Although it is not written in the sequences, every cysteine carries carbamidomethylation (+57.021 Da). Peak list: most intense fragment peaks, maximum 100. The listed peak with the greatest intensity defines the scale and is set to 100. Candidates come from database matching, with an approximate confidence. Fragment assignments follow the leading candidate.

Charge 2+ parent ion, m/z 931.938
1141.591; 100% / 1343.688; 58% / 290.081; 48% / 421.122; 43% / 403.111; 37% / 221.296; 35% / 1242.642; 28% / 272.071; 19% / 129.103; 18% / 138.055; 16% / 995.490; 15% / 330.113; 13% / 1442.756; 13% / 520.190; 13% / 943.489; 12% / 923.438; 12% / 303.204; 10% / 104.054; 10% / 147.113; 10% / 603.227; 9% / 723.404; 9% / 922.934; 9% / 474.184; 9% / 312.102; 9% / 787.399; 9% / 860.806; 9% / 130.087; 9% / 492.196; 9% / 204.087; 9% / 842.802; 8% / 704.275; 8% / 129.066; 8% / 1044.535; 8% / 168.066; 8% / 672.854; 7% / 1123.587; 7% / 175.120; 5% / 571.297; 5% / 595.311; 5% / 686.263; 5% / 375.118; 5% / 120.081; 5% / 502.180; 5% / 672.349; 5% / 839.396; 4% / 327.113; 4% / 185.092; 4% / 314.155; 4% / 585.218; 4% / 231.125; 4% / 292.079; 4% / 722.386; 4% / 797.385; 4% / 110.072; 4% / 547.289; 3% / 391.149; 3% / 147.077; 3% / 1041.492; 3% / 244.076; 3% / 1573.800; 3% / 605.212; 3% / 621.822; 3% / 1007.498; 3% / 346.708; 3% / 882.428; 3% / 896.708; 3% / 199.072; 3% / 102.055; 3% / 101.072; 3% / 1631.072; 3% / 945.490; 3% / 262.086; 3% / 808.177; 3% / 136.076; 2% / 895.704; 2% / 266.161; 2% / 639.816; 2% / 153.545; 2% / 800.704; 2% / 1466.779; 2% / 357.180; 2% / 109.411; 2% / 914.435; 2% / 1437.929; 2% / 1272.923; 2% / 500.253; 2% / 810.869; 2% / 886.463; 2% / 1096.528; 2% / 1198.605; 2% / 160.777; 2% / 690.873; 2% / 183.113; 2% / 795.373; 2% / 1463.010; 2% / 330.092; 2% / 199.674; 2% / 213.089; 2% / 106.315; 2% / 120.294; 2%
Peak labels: 147.113 [y1] | 303.204 [y3] | 595.311 [y5] | 723.404 [y6] | 886.463 [y7] | 943.489 [y8] | 1044.535 [y9] | 1141.591 [y10] | 571.297 [y10^2] | 1242.642 [y11] | 621.822 [y11^2] | 1343.688 [y12] | 672.349 [y12^2] | 1442.756 [y13] | 1573.800 [y14] | 787.399 [y14^2] | 290.081 [b2] | 421.122 [b3] | 520.190 [b4] | 129.103 [y1-H2O] | 130.087 [y1-NH3] | 1123.587 [y10-H2O] | 272.071 [b2-H2O] | 403.111 [b3-H2O] | 502.180 [b4-H2O] | 603.227 [b5-H2O] | 704.275 [b6-H2O] | 102.055 [a1] | 262.086 [a2] | 492.196 [a4] | 922.934 [prec-H2O^2] | 292.079 [internal-CM] | 357.180 [internal-TPTG] | 391.149 [internal-CMV] | 547.289 [internal-PTGYK] | 104.054 [Imm-M] | 136.076 [Imm-Y] | 672.854 [y12^2 13C] | 923.438 [prec-H2O^2 13C]
Top hit: ECMVTTPTGYKYEGVK (confidence 0.99)
Modifications: only the fixed ones
Calculated mass: 1861.8590 Da
Cleavages seen: 12 of 15
Protein: Uracil phosphoribosyltransferase homolog (UPRT, Q96BW1)

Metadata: The specimen is from Homo sapiens. Experimental condition: material: kidney tissue; method: LC-MS/MS, Q Exactive HF. Digested with trypsin. Fragmentation = HCD.